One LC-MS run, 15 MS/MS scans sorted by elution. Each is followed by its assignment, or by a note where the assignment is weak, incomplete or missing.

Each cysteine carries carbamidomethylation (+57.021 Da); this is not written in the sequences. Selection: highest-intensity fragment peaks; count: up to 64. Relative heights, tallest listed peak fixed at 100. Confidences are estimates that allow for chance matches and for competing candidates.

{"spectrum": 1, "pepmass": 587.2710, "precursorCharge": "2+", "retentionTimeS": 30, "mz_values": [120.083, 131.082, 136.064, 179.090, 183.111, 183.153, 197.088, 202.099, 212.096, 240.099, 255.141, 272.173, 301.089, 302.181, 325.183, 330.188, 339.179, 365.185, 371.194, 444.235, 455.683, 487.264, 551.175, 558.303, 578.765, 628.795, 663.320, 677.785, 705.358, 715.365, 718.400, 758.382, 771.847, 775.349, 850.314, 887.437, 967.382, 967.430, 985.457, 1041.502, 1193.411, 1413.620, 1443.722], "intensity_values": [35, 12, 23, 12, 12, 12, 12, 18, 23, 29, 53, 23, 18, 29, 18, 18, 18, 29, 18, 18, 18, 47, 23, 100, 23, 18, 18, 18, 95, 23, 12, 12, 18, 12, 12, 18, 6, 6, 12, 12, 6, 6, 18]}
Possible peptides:
1. STS(ph)LFASQPR	moderate
Ions assigned: 120.08 (F immonium), 272.17 (y2), 371.19 (b4-98), 487.26 (y4), 558.30 (y5), 985.46 (y8)

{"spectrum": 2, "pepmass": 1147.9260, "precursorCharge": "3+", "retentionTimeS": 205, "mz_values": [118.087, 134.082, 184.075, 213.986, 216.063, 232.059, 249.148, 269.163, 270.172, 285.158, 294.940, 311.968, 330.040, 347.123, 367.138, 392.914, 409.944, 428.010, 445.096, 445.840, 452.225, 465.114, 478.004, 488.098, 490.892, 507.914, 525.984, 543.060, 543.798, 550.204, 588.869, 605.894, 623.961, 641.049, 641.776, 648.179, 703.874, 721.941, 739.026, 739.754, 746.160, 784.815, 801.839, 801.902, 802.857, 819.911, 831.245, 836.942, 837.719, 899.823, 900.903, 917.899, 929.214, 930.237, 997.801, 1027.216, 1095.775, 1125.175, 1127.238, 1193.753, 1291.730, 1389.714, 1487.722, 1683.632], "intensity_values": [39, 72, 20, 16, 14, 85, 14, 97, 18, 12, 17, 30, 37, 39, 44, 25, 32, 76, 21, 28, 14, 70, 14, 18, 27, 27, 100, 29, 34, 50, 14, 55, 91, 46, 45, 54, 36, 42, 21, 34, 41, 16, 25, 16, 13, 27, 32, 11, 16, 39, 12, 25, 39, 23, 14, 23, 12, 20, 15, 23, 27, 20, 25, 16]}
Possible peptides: no confident match

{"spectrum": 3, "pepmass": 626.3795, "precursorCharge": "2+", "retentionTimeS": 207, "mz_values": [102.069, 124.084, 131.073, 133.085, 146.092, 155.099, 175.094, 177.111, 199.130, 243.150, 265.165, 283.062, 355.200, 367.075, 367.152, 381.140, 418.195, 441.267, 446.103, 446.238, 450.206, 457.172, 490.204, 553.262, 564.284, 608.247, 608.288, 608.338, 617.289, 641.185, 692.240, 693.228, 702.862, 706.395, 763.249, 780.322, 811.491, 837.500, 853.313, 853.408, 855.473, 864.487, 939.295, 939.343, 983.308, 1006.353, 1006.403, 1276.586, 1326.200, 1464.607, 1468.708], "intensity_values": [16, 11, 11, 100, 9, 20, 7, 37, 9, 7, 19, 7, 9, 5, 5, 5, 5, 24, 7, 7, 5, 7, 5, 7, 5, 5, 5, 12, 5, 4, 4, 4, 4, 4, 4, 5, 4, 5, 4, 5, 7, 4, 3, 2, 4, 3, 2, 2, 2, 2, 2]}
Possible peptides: no reliable match

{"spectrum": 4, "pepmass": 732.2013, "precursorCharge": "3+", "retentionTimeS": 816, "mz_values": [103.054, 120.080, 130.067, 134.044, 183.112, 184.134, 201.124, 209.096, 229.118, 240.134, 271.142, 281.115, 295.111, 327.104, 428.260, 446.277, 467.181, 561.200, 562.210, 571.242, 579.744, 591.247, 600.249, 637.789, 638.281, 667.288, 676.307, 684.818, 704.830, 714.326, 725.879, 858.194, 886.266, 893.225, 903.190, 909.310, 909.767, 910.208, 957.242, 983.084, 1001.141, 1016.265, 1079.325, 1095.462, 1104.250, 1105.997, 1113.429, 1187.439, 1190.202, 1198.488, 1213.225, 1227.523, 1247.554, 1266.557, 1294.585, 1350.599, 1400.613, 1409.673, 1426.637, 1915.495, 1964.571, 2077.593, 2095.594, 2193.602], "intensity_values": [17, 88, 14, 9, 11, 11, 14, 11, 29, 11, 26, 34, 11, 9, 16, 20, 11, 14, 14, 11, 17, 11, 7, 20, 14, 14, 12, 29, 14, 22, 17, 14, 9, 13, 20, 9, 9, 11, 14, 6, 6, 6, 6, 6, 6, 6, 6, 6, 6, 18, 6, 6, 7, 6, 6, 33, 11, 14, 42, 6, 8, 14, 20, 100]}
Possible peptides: no reliable match

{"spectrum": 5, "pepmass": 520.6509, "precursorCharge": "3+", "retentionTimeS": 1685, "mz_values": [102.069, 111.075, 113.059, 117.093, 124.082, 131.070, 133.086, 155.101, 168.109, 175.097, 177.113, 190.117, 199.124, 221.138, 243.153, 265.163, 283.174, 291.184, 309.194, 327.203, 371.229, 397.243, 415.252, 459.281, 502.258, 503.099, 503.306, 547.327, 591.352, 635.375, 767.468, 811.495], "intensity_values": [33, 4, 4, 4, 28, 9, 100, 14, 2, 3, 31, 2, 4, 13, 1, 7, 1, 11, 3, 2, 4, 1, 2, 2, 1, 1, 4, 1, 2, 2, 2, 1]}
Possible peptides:
1. SLVPKLEIVFMRK	very weak
2. ATVVIAIKFTIVER	very weak
Another sequence also explains some of the peaks.
Ions assigned for the leading candidate: 397.24 (b4), 767.47 (b7)

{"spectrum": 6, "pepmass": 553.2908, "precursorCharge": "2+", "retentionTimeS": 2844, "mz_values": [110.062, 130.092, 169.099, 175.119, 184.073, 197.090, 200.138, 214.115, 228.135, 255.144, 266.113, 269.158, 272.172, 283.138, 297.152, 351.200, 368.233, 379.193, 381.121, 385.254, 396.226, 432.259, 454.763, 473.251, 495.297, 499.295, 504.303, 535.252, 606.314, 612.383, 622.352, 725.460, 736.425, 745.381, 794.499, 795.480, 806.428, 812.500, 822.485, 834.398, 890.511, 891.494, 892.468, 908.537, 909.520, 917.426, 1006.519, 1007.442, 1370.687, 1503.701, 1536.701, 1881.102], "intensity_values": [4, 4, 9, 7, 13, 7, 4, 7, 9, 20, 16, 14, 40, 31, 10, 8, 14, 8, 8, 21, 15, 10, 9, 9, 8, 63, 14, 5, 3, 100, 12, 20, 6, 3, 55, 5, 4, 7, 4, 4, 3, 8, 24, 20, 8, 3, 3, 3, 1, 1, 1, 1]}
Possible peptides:
1. VNS(ph)ILNLPR	strong
Ions assigned: 175.12 (y1), 197.09 (b2-17), 200.14 (internal LN-28), 214.12 (b2), 228.14 (internal LN), 255.14 (y2-17), 272.17 (y2), 283.14 (b3-98), 368.23 (y3-17), 381.12 (b3), 385.25 (y3), 396.23 (b4-98), 454.76 (y8-98^2), 499.30 (y4), 504.30 (precursor-98^2), 612.38 (y5), 725.46 (y6), 736.43 (b7-98), 794.50 (y7-98), 834.40 (b7), 892.47 (y7), 908.54 (y8-98), 1006.52 (y8)

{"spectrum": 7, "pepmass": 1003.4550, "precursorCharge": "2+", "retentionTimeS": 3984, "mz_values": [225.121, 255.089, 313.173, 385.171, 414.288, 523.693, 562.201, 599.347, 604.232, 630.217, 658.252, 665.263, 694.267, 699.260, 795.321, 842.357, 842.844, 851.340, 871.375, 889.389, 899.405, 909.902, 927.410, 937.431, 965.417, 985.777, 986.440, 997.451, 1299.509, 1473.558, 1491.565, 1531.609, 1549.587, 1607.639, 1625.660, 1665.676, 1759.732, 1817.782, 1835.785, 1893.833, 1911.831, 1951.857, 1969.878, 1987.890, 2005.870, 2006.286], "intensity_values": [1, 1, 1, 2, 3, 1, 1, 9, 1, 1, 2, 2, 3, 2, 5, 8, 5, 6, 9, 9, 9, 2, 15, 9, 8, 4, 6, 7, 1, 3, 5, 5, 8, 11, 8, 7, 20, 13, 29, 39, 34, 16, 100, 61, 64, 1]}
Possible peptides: unknown

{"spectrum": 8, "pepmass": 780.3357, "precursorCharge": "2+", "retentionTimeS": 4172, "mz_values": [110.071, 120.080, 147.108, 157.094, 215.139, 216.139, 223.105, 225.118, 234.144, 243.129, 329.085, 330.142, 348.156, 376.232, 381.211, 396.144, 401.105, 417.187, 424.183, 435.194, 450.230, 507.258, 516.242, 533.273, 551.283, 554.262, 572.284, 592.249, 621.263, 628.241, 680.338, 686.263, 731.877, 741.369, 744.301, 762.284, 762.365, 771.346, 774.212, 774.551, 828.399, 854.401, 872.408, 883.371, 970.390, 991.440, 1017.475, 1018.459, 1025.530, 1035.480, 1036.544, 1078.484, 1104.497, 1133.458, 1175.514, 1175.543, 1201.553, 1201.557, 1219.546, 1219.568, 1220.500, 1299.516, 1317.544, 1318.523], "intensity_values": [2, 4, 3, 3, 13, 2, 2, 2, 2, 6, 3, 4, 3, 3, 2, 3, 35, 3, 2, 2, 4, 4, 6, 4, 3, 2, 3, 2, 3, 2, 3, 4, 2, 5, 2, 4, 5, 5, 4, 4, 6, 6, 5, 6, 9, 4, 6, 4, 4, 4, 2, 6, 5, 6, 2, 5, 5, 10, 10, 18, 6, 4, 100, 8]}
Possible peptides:
1. EIPSYSSFTS(ph)FSK	moderate
2. EIPSYSSFT(ph)SFSK	very weak
3. EIPSYSS(ph)FTSFSK	very weak
The fragments leave the site open.
Ions assigned for the leading candidate: 120.08 (F immonium), 215.14 (a2), 234.14 (y2), 243.13 (b2), 330.14 (internal PSY-18), 348.16 (internal PSY), 381.21 (y3), 450.23 (y4-98), 551.28 (y5-98), 771.35 (precursor-18^2), 872.41 (y8-98), 883.37 (y7), 970.39 (y8), 1035.48 (y9-98), 1133.46 (y9), 1219.57 (y11-98), 1220.50 (y10), 1299.52 (y11-18), 1317.54 (y11)

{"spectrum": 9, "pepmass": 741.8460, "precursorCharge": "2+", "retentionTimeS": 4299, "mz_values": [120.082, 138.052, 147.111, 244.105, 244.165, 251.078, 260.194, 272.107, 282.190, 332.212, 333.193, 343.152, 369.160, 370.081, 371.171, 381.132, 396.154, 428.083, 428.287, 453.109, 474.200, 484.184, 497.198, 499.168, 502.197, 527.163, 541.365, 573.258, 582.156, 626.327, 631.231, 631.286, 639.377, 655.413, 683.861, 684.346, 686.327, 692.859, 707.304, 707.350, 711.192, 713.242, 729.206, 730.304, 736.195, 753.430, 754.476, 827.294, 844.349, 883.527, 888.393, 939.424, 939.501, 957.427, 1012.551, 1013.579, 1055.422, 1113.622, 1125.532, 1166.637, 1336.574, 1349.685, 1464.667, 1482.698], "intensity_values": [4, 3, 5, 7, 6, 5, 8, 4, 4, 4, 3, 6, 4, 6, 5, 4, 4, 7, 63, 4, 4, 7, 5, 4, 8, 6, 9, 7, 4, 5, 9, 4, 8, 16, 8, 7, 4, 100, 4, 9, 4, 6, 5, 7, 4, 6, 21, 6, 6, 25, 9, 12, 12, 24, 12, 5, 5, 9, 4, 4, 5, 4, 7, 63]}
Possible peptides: unassigned

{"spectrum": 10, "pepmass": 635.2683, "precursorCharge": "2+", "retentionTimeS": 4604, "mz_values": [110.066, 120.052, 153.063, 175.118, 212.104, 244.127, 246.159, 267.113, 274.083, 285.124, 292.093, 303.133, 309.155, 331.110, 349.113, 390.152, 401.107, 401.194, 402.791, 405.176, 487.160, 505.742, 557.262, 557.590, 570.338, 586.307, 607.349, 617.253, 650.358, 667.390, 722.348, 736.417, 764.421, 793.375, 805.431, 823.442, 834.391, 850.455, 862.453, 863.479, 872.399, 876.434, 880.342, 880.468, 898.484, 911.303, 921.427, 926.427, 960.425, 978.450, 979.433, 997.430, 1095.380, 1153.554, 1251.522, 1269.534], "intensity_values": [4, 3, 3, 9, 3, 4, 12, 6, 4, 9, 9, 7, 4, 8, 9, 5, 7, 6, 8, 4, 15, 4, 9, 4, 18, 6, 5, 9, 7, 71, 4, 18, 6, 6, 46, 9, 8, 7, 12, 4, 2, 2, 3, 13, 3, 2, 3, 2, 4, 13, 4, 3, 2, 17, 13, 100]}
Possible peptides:
1. GSM(ox)GSS(ph)PPNLAR	very strong
Ions assigned: 175.12 (y1), 246.16 (y2), 274.08 (b3-18), 292.09 (b3), 309.16 (internal PPN), 331.11 (b4-18), 349.11 (b4), 570.34 (y5), 650.36 (y6-17), 667.39 (y6), 736.42 (y7-98), 823.44 (y8-98), 834.39 (y7), 880.47 (y9-98), 911.30 (b9), 921.43 (y8), 960.43 (y9-18), 978.45 (y9), 997.43 (b11-98), 1269.53 (precursor)

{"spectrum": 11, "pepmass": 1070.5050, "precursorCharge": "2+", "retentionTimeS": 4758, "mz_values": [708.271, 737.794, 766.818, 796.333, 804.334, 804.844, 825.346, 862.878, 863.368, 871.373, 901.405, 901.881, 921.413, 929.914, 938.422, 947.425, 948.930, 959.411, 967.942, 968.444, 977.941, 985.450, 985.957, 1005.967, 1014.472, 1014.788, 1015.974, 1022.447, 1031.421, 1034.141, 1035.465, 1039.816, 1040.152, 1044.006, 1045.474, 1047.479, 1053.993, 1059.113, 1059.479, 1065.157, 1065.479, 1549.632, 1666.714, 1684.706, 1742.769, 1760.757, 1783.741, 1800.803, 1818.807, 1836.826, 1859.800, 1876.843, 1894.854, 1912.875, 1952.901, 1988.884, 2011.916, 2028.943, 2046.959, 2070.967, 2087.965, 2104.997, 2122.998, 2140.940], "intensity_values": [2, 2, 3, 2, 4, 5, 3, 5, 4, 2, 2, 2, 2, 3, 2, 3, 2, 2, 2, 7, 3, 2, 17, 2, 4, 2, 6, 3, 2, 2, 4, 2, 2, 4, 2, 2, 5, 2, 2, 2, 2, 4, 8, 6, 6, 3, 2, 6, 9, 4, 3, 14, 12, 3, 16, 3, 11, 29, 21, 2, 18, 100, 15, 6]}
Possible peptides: unassigned

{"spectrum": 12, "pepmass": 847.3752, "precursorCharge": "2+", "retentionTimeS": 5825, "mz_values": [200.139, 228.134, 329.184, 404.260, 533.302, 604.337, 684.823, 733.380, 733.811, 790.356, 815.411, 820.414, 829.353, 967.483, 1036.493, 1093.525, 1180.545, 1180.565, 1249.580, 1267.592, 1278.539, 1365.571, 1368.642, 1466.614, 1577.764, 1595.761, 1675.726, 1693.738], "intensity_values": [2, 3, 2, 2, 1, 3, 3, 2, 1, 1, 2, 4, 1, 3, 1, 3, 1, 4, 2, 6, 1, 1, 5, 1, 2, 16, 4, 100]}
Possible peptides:
1. NLTSSGS(ph)FSEAETRK	strong
2. NLTSS(ph)GSFSEAETRK	very weak
The fragments leave the site open.
Ions assigned for the leading candidate: 200.14 (a2), 228.13 (b2), 329.18 (b3), 404.26 (y3), 533.30 (y4), 604.34 (y5), 684.82 (y13-98^2), 733.38 (y6), 733.81 (y13^2), 790.36 (y14^2), 820.41 (y7), 967.48 (y8), 1036.49 (y9-98), 1093.53 (y10-98), 1180.57 (y11-98), 1267.59 (y12-98), 1278.54 (y11), 1365.57 (y12), 1368.64 (y13-98), 1466.61 (y13), 1693.74 (precursor)

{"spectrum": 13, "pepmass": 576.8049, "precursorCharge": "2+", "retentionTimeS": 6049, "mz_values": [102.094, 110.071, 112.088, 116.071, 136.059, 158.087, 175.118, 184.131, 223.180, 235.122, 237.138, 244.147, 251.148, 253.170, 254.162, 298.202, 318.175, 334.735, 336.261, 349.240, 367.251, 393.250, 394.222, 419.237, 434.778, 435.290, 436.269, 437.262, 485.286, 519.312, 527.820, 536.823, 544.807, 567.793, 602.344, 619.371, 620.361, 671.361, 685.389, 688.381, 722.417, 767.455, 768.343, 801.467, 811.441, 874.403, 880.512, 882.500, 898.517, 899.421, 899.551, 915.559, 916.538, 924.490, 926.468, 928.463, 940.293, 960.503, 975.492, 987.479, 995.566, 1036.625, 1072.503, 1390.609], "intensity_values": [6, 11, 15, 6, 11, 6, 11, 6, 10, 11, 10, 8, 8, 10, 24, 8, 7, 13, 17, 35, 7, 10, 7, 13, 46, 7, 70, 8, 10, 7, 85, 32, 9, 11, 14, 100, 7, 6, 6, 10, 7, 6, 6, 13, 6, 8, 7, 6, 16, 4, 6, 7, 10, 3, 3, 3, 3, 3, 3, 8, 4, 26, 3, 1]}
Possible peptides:
1. RPLS(ph)PPHLR	moderate
Ions assigned: 110.07 (H immonium), 112.09 (R-17 immonium), 175.12 (y1), 237.14 (b2-17), 254.16 (b2), 349.24 (b3-18), 367.25 (b3), 436.27 (b4-98), 527.82 (precursor-98^2), 567.79 (precursor-18^2), 602.34 (y5-17), 619.37 (y5), 688.38 (y6-98), 768.34 (y6-18), 801.47 (y7-98), 880.51 (b8-98), 898.52 (y8-98)

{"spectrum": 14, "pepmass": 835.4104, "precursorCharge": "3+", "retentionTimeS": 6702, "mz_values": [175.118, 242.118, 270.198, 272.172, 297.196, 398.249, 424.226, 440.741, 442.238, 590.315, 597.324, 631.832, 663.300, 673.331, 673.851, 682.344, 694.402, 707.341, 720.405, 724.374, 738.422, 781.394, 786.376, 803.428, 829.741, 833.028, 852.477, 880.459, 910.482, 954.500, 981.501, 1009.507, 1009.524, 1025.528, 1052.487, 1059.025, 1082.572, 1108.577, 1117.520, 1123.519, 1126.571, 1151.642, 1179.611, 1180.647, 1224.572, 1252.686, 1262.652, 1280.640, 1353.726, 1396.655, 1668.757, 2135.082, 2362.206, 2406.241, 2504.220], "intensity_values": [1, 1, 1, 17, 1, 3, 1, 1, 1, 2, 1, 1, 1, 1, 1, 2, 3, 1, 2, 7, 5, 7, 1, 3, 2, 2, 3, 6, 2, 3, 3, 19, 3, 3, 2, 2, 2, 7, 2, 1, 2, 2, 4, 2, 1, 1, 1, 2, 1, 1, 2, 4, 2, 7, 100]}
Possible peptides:
1. RLAGPNDGVEVATTASEPAKTS(ph)PR	strong
2. RLAGPNDGVEVATTASEPAKT(ph)SPR	very weak
The fragments leave the site open.
Ions assigned for the leading candidate: 175.12 (y1), 272.17 (y2), 398.25 (b4), 440.74 (b9^2), 442.24 (y4-98), 590.32 (b12^2), 631.83 (b13-18^2), 663.30 (y12^2), 682.34 (b14-18^2), 707.34 (b7-17), 724.37 (b7), 738.42 (y7-98), 781.39 (b8), 829.74 (precursor-17^3), 880.46 (b9), 954.50 (y9-98), 1009.51 (b10), 1025.53 (y10-98), 1052.49 (y9), 1108.58 (b11), 1123.52 (y10), 1126.57 (y11-98), 1179.61 (b12), 1224.57 (y11), 1262.65 (b13-18), 1280.64 (b13), 1396.66 (y13), 2135.08 (b22-98), 2504.22 (precursor)

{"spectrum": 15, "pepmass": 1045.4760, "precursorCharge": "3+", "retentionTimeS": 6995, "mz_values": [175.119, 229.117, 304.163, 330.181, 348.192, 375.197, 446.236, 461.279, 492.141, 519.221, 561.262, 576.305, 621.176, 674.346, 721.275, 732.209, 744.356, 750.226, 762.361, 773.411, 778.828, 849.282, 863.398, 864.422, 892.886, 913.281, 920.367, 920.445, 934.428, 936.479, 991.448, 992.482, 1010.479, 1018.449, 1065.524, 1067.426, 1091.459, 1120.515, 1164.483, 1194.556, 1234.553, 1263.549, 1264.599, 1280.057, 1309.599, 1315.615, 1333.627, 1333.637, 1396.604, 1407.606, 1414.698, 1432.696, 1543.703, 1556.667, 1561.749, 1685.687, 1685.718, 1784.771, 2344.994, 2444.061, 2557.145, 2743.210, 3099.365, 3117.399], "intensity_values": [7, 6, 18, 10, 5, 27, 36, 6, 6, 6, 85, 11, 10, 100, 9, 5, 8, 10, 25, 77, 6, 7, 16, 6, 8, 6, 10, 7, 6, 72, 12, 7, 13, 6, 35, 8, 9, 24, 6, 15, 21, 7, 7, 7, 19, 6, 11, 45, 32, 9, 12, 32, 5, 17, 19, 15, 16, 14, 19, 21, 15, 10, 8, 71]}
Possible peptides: not identified

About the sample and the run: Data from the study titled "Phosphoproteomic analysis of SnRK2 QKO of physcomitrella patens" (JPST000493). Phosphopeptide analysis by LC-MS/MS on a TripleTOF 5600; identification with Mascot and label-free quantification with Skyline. Peptides were produced with trypsin as the protease. These spectra were measured on TripleTOF 5600.